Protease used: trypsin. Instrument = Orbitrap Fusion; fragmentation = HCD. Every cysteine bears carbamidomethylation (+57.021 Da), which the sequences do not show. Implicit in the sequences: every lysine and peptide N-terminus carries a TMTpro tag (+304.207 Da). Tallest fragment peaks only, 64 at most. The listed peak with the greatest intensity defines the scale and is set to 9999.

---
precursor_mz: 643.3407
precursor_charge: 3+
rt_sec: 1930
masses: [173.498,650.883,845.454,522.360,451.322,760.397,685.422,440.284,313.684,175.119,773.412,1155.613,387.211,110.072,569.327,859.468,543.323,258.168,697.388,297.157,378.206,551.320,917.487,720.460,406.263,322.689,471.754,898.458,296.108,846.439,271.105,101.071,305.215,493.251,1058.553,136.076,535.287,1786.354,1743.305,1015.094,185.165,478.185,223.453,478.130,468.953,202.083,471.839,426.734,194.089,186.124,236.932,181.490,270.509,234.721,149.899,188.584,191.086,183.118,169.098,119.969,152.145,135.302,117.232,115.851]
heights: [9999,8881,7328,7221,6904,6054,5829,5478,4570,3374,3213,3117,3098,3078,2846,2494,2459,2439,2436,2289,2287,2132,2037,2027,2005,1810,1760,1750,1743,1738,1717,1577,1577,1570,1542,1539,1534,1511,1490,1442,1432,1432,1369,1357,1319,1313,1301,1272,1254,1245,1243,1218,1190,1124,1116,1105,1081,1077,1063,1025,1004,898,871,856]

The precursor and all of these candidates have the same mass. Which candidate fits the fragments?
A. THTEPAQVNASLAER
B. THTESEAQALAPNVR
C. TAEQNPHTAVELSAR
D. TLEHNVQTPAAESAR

The answer is THTEPAQVNASLAER, option A.

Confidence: confident
Ion assignments:
- immonium Q, 101.071
- immonium H, 110.072
- y1, 175.119
- int. PAQ, 297.157
- cleaved tag, 305.215
- b3-H2O 2+, 313.684
- b3 2+, 322.689
- b4-H2O 2+, 378.206
- b4 2+, 387.211
- b1, 406.263
- b5-H2O 2+, 426.734
- b7 2+, 535.287
- b2, 543.323
- y7, 760.397
- b4, 773.412
- y8, 859.468
- y10, 1058.553
- y11, 1155.613